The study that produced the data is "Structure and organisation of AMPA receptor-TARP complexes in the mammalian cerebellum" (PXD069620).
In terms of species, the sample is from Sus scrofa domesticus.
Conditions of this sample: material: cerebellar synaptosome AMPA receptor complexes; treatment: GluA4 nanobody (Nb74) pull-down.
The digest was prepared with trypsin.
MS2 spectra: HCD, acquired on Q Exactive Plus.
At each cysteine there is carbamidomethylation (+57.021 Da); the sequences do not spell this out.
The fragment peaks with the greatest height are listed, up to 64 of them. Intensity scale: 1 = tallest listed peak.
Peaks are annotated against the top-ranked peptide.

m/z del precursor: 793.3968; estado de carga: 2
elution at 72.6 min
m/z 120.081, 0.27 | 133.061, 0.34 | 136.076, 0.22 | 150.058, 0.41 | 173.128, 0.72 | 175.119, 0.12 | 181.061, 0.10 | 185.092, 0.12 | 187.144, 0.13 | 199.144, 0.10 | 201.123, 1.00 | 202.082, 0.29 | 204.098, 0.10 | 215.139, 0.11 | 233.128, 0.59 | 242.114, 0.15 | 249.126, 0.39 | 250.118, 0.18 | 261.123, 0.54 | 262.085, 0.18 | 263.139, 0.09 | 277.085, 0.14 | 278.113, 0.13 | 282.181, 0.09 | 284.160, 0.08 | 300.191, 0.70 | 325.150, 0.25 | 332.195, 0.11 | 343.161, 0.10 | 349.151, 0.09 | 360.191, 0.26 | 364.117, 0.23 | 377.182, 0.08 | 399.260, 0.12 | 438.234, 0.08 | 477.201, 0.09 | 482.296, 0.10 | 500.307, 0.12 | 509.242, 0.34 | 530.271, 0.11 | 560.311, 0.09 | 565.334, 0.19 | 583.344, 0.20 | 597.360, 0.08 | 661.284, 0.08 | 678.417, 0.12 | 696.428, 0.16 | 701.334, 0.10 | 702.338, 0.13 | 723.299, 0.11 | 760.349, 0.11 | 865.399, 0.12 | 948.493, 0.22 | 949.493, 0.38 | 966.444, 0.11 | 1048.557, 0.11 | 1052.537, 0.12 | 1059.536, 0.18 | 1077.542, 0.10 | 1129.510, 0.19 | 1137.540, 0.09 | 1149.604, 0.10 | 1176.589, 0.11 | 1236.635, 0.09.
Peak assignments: 150.058 y1 +M | 249.126 y2 +V | 509.242 y4 +PY | 201.123 b2 +TV | 300.191 b3 +V | 399.260 b4 +V | 500.307 b5 +T | 1077.542 b10 | 282.181 b3-H2O | 482.296 b5-H2O | 583.344 b6-H2O | 696.428 b7-H2O | 1059.536 b10-H2O | 173.128 a2 | 360.191 internal-PYV | 364.117 internal-M[+15.9949]ES | 477.201 internal-IM[+15.9949]ES | 136.076 immonium Y
Peptide candidates:
#1 TVVVTTIM[+15.9949]ESPYVM - 99%
Chemical formula: C70H116N14O23S2
Calculated monoisotopic mass: 1584.7779 Da
Mass error: +0.7 ppm
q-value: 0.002
Precursor neutral mass: 1584.779 Da